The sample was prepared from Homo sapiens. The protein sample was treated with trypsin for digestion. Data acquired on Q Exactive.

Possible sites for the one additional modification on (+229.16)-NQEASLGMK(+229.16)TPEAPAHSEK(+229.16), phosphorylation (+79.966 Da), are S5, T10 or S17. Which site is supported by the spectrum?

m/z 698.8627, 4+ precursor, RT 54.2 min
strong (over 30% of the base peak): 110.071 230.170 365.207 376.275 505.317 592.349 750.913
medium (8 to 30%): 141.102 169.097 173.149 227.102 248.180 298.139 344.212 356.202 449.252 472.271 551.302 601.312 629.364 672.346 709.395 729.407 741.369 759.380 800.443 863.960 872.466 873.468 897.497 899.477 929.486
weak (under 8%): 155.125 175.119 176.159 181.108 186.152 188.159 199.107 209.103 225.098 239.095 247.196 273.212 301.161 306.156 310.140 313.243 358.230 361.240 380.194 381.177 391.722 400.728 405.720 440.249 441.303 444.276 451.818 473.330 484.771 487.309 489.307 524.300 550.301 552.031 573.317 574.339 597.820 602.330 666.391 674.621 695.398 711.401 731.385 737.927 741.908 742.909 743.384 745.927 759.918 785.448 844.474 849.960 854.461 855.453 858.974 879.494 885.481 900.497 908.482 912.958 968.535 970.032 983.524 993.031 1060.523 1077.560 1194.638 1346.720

Fits T10, not S5: b9^2+ at 709.395, b5 at 759.380 and b7 at 929.486. On the basis of y4^2+ at 365.207, y3 at 592.349 and y4 at 729.407, the site that fits is T10, not S17. The location is T10: (+229.16)-NQEASLGMK(+229.16)T(+79.97)PEAPAHSEK(+229.16).

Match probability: 99%
Interpreted peaks:
| m/z | ion |
|---|---|
| 110.071 | H immonium |
| 141.102 | int AP-28 |
| 169.097 | int AP |
| 181.108 | int AH-28 |
| 199.107 | int PE-28 |
| 209.103 | int AH |
| 225.098 | int HS |
| 227.102 | int PE |
| 230.170 | whole tag |
| 298.139 | int PEA |
| 306.156 | int PAH |
| 344.212 | b1 |
| 356.202 | y4-18^2+ |
| 365.207 | y4^2+ |
| 376.275 | y1 |
| 391.722 | y5-18^2+ |
| 400.728 | y5^2+ |
| 440.249 | y6-18^2+ |
| 444.276 | a2 |
| 449.252 | y6^2+ |
| 472.271 | b2 |
| 484.771 | y7^2+ |
| 487.309 | y2-18 |
| 489.307 | int MK(+229.16) |
| 505.317 | y2 |
| 573.317 | a3 |
| 574.339 | y3-18 |
| 592.349 | y3 |
| 597.820 | y9^2+ |
| 601.312 | b3 |
| 672.346 | b4 |
| 709.395 | b9^2+ |
| 711.401 | y4-18 |
| 729.407 | y4 |
| 731.385 | a5 |
| 741.369 | b5-18 |
| 750.913 | b10-98^2+ |
| 759.380 | b5 |
| 800.443 | y5 |
| 844.474 | a6 |
| 854.461 | b6-18 |
| 863.960 | b12-98^2+ |
| 872.466 | b6 |
| 879.494 | y6-18 |
| 897.497 | y6 |
| 899.477 | b13-98^2+ |
| 912.958 | b12^2+ |
| 929.486 | b7 |
| 968.535 | y7 |
| 983.524 | b15-98^2+ |
| 1060.523 | b8 |
| 1194.638 | y9 |